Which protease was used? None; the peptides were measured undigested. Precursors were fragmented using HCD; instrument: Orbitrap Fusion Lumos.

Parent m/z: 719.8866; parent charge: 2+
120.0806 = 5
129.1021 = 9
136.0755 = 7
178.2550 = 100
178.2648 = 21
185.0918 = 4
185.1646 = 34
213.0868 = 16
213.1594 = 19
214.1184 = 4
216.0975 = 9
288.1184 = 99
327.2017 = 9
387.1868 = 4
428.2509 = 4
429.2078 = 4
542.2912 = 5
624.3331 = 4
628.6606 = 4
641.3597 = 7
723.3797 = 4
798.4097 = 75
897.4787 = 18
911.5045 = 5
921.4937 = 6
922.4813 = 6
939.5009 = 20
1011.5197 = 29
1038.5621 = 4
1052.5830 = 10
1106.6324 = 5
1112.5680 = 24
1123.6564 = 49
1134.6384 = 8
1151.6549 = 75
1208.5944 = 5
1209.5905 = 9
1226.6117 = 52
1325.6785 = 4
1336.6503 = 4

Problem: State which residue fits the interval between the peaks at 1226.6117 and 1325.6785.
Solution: The step is 99.0668; valine (V) has residue mass 99.0684 and matches it.

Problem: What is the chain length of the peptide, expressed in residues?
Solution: The peptide has 14 residues.

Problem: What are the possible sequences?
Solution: IVNTNVPRASVPDG
Conf.: confident

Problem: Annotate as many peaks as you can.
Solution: internal PD-28 at 185.0918 | a2 at 185.1646 | internal PD at 213.0868 | b2 at 213.1594 | internal VN at 214.1184 | internal NT at 216.0975 | y3 at 288.1184 | b3 at 327.2017 | y4 at 387.1868 | b4 at 428.2509 | internal VNTN at 429.2078 | b5 at 542.2912 | b6-17 at 624.3331 | b6 at 641.3597 | y8 at 798.4097 | y9 at 897.4787 | y10 at 1011.5197 | b10 at 1052.5830 | y11 at 1112.5680 | a11 at 1123.6564 | b11 at 1151.6549 | y12-18 at 1208.5944 | y12-17 at 1209.5905 | y12 at 1226.6117 | y13 at 1325.6785